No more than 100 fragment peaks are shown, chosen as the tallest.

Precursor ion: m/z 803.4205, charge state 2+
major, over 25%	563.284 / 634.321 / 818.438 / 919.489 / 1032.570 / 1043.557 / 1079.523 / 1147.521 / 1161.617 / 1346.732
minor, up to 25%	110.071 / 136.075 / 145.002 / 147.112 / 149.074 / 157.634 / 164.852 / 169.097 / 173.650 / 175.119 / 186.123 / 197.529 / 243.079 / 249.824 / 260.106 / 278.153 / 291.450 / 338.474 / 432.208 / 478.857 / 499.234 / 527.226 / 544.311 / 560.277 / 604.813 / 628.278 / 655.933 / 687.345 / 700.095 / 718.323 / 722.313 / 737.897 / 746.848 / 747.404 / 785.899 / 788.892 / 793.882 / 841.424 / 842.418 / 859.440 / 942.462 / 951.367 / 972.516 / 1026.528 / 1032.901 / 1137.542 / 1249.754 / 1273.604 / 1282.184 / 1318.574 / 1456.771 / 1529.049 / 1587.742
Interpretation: MQK[Carbamidomethyl]EITALAPSTMK
Assignment confidence: 75%
Other possibilities: something unlisted, 25%
Peak identities:
mz,ion
1346.732,y12
563.284,y5
919.489,y9
1161.617,y11
1032.570,y10
1043.557,b9
634.321,y6
818.438,y8
1456.771,y13-H2O
972.516,b8
260.106,b2
169.097,internal-AP
747.404,y7
737.897,y13++
859.440,b7
278.153,y2
687.345,b5
243.079,b2-NH3
1026.528,b9-NH3
841.424,b7-H2O
147.112,y1

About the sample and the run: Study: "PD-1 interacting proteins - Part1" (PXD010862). Sample source (organism): Mus musculus. Conditions of this sample: material: CD4+ effector T cells; extract: Strep-Tactin affinity purification of PD-1 complexes. The proteins underwent trypsin digestion. The experiment used Orbitrap Fusion Lumos as its mass spectrometer. Charge deconvolution was applied to those fragments whose charge was readable.